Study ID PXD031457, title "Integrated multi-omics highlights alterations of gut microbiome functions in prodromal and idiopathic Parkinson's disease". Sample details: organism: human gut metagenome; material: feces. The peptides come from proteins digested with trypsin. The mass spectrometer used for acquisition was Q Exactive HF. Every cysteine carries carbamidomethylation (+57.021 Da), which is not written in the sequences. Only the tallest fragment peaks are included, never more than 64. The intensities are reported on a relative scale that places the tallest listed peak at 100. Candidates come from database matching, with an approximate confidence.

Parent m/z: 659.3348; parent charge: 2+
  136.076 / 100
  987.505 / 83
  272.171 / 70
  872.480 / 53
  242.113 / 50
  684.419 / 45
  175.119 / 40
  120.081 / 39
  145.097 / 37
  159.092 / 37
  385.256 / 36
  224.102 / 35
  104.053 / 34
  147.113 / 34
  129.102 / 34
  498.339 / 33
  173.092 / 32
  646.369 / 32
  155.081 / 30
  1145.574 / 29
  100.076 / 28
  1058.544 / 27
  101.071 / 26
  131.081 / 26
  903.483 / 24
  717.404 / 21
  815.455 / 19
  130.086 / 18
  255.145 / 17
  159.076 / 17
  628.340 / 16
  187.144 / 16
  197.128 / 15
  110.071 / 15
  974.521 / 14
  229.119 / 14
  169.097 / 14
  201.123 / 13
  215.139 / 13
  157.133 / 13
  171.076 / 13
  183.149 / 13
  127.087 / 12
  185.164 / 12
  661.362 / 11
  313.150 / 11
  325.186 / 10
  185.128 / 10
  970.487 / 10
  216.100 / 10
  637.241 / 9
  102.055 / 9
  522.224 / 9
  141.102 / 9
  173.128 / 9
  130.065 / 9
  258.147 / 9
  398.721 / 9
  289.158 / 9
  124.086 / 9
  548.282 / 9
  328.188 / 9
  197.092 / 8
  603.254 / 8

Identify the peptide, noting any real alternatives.
ATSAN(deam)GMWLLPR
Reliability: very high, 99%

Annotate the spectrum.
M immonium = 104.053 | internal SA-CO = 131.081 | a2 = 145.097 | b2-H2O = 155.081 | internal SA = 159.076 | W immonium = 159.092 | b2 = 173.092 | y1 = 175.119 | b3-H2O = 242.113 | y2-NH3 = 255.145 | y2 = 272.171 | b4-H2O = 313.150 | y3 = 385.256 | y4 = 498.339 | y5 = 684.419 | y6 = 815.455 | y7 = 872.480 | y8-NH3 = 970.487 | y8 = 987.505 | y9 = 1058.544 | y10 = 1145.574